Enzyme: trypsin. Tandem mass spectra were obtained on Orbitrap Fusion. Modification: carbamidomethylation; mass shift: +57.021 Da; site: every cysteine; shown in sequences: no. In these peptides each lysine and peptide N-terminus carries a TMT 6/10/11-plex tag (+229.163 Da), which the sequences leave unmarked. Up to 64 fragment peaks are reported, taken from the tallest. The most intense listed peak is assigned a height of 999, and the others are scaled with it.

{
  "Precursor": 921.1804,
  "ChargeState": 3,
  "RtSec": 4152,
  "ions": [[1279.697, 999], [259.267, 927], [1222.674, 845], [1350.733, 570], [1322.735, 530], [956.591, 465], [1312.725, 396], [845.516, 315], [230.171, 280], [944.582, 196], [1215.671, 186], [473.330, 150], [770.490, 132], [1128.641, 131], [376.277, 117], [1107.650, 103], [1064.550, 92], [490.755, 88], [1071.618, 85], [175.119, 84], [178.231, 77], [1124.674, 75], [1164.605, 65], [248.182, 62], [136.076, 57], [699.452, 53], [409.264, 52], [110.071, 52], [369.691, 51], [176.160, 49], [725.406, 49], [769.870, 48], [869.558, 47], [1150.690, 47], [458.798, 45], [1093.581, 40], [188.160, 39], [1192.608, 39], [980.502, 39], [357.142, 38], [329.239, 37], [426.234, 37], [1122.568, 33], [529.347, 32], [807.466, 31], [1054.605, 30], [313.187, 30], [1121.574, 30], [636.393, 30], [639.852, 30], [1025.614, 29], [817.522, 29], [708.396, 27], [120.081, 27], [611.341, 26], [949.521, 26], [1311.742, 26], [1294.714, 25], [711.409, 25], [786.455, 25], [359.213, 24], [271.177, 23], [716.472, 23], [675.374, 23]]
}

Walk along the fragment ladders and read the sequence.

The precursor's neutral mass is 2760.519 Da, given m/z 921.1804 and charge 3+.

y ions: C-terminus first, starting mass water plus a proton (19.018):
y1 175.119: +156.101 = R
y 529.347: +354.228 = a stretch that the mass alone does not identify
y 699.452: +170.105 = maybe A + V, or G + L/I; order not shown
y 770.490: +71.038 = A
y 869.558: +99.068 = V
y 956.591: +87.033 = S
y 1071.618: +115.027 = tentatively D
y 1128.641: +57.023 = G
y 1215.671: +87.030 = S
y 1312.725: +97.054 = P
Mass difference, last y ion to MH+: 1448.80 = a stretch that the mass alone does not identify

With a proton (1.007) as the starting point, the b ladder from the N-terminus reads:
b1 359.213: +358.206 = E with the terminal +229.16
b2 716.472: +357.259 = K(+229.16)
b3 845.516: +129.044 = E
b4 944.582: +99.066 = V
b5 1107.650: +163.068 = Y
b6 1222.674: +115.024 = D
b7 1279.697: +57.023 = G
b8 1350.733: +71.036 = A

Joining the ladders at b 1350.733 and y 1312.725: 99.08 = V

What the steps support is EKEVYDGAVPSG[gap 115.027]SVA[gap 170.105][gap 354.228]R; they leave the rest open.

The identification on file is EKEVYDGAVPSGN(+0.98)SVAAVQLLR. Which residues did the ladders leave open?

- N(+0.98): calculated 115.027, observed 115.027
- AV: calculated 170.106, observed 170.105
- QLL: calculated 354.227, observed 354.228
Peptide mass: 2760.506 Da (calculated).

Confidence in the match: 0.99
Annotated peaks: y1 175.119, y4 529.347, y6 699.452, y7 770.490, y8 869.558, y9 956.591, y10 1071.618, y11 1128.641, y12 1215.671, y13 1312.725, b1 359.213, b2 716.472, b3 845.516, b4 944.582, b5 1107.650, b6 1222.674, b7 1279.697, b8 1350.733, b9^2+ 725.406, y2-17 271.177, y13-18 1294.714, a3 817.522, a8 1322.735, internal-PSGN(+0.98) 357.142, imm Y 136.076, cleaved tag 230.171